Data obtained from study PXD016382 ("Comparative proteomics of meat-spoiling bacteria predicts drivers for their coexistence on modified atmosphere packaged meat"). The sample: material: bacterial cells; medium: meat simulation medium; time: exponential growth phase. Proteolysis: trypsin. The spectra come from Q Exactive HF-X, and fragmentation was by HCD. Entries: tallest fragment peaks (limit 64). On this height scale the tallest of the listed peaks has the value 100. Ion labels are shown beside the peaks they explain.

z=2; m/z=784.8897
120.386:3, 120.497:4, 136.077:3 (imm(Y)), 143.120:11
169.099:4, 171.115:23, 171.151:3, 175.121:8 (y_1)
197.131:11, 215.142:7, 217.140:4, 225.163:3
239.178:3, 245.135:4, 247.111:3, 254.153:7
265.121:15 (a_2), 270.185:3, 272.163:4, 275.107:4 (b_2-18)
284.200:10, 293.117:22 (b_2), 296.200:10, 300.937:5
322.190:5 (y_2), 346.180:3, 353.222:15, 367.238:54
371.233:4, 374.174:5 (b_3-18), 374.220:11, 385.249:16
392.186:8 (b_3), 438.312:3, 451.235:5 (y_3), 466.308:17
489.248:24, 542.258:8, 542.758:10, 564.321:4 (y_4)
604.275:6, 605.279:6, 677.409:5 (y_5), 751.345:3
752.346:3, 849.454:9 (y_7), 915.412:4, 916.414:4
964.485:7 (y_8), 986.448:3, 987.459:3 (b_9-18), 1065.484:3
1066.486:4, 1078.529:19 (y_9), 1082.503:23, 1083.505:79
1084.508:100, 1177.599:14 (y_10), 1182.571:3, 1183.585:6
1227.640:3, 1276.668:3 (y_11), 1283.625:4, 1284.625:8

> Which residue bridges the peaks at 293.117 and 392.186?
Gap 99.069: valine (V), residue mass 99.068.

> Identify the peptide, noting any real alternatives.
EYVVNDGDIIEFR
Reliability: 90%

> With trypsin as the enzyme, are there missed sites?
None.

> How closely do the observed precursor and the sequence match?
We calculate m/z 784.8832, so the error is +8.3 ppm.

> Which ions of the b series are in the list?
b2 and b3.

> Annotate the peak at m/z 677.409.
The signal at m/z 677.409 corresponds to y_5, namely the last 5 residues (IIEFR), charge 1+.